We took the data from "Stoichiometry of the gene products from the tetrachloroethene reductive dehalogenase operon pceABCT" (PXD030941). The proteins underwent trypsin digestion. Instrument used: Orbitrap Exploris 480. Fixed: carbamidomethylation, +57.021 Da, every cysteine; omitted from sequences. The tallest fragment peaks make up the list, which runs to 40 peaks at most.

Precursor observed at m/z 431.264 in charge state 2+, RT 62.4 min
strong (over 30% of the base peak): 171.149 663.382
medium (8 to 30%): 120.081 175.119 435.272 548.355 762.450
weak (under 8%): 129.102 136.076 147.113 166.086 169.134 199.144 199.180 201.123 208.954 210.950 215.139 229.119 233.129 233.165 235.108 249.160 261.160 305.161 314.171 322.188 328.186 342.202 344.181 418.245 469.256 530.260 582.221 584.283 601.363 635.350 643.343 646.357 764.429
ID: VVDILFR - very strong, 99%
Calculated mass: 860.5120 Da; Bonds covered: 6 of 6; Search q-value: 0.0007; Residues the ladder does not order: none
Matched peaks:
120.081,imm. F
171.149,a2
175.119,y1
199.144,b2
201.123,internal-DI-CO
229.119,internal-DI
233.165,internal-LF-CO
261.160,internal-LF
305.161,y2-NH3
314.171,b3
322.188,y2
328.186,internal-VDI
342.202,internal-DIL
418.245,y3-NH3
435.272,y3
548.355,y4
646.357,y5-NH3
663.382,y5
762.450,y6